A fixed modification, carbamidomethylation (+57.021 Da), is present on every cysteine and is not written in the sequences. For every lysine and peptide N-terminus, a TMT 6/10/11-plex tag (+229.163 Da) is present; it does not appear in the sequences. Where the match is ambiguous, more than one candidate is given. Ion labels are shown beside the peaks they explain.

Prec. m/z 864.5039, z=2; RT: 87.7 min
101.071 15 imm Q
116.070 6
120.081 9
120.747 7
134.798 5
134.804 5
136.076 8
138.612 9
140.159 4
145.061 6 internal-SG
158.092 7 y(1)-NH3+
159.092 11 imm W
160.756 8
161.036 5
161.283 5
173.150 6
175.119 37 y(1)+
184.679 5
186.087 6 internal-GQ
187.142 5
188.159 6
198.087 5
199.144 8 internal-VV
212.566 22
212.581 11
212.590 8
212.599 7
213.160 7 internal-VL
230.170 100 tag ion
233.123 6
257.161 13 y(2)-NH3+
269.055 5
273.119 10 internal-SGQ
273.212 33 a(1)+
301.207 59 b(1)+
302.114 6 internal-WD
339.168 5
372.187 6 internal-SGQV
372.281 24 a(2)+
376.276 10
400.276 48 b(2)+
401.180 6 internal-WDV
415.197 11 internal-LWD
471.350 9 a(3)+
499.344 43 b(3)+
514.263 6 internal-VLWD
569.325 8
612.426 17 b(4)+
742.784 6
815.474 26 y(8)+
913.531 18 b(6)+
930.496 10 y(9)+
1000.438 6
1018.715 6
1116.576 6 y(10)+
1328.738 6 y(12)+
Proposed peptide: AVVLWDVASGQVVR [0.99]
Mods: only the fixed ones; Theoretical neutral mass: 1726.9933 Da; Explained intensity: 74%; Cleavages seen: 7 of 13; Protein: WD repeat domain-containing protein 83 (WDR83, Q9BRX9); Position in protein: 90-103; Protein's organism: Homo sapiens; Measured neutral mass: 1726.993 Da

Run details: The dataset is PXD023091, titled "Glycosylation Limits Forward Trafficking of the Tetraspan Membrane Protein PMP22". Sample origin: Homo sapiens. The protease used was trypsin. Fragmentation = HCD.